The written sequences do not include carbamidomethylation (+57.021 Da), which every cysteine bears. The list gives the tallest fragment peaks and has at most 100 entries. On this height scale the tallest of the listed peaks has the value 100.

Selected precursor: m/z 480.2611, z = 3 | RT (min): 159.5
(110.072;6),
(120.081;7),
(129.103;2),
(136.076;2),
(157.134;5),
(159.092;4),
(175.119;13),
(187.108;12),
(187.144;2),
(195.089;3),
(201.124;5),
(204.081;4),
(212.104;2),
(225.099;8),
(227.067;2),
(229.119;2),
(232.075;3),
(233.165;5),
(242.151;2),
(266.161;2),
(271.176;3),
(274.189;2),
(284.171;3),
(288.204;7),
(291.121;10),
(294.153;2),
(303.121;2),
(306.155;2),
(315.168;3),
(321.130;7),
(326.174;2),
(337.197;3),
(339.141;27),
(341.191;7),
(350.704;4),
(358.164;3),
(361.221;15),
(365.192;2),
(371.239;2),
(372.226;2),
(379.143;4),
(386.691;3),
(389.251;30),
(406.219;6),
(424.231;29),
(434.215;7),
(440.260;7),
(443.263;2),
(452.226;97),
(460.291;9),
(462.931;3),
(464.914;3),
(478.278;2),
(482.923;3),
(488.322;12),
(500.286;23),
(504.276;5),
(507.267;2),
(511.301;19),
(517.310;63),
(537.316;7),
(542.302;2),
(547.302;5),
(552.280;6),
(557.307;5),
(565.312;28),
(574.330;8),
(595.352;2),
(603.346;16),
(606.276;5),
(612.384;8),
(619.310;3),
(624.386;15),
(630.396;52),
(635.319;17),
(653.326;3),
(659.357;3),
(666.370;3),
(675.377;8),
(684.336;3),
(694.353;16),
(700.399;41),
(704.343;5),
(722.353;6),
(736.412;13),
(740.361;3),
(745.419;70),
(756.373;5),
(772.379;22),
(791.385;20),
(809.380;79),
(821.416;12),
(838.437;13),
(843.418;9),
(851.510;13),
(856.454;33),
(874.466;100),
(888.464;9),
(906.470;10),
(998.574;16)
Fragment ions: imm. H (110.072), y1 (175.119), internal-DL-CO (201.124), b2 (225.099), internal-DL (229.119), internal-LQ (242.151), y2-NH3 (271.176), y2 (288.204), internal-SNI (315.168), b3-H2O (321.130), b3 (339.141), internal-LED (358.164), y3-H2O (371.239), y3-NH3 (372.226), y3 (389.251), a4 (424.231), b4-H2O (434.215), b4 (452.226), y4-NH3 (500.286), y4 (517.310), a5 (537.316), y9-NH3²⁺ (542.302), b5-H2O (547.302), b5 (565.312), y5-H2O (612.384), y5 (630.396), b6 (694.353), y6 (745.419), b7 (809.380), y7-H2O (856.454), y7 (874.466)
Top hit: HSNILEDLQTLR (almost certain, 99%)
Modified residues: none; Formula: C61H103N19O21; Theoretical neutral mass: 1437.7576 Da; Explained intensity: 60%
Further peaks fit a co-eluting peptide: ALDLSHVTSVVDTNVSVR (4+, m/z 478.76): y2 (274.189), y3 (361.221), y4 (460.291), y5 (574.330), y6 (675.377)

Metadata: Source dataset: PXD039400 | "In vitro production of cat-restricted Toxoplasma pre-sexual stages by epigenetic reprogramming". The study covers Homo sapiens and Toxoplasma gondii RH. Sample conditions: strain: RH AP2XII-1 mAID / AP2XI-2 mAID; material: infected human foreskin fibroblast cells; genotype: AP2XII-1 and AP2XI-2 conditional double knockdown (auxin-inducible degron); treatment: indole-3-acetic acid (AP2 depletion); time: 48 h; medium: DMEM with 10% fetal bovine serum. Digestion protease: trypsin. The measurements were made on Q Exactive HF.